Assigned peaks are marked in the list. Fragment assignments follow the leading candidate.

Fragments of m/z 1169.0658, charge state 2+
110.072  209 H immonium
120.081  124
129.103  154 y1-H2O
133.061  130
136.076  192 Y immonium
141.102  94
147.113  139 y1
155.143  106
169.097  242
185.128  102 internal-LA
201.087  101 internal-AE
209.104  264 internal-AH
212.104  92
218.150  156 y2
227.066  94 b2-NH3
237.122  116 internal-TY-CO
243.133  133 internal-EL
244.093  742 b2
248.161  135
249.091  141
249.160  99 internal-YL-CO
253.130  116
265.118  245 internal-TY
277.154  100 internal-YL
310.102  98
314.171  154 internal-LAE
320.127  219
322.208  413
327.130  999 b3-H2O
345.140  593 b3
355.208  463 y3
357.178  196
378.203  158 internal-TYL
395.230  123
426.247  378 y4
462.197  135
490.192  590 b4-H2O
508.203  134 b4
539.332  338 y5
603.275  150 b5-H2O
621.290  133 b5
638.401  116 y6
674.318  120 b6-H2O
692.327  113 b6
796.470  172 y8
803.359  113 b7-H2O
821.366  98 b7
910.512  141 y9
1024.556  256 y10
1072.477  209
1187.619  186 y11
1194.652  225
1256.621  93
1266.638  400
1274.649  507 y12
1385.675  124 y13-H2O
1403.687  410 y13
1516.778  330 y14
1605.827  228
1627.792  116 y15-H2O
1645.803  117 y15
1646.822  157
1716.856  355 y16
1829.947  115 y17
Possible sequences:
  DQTYLAELESYNNGTVLAHAK (high, 99%)
Mods: none
Formula: C102H157N27O36
Precursor error: -4.9 ppm
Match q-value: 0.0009
Species: Spodoptera frugiperda
Order taken from the database: D1-Q2, G14-T15

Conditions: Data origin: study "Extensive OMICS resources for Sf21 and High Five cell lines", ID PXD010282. Species listed for the study: Spodoptera frugiperda and Trichoplusia ni. Protease: trypsin. Where isotope peaks gave a fragment's charge, it was converted to its singly charged m/z.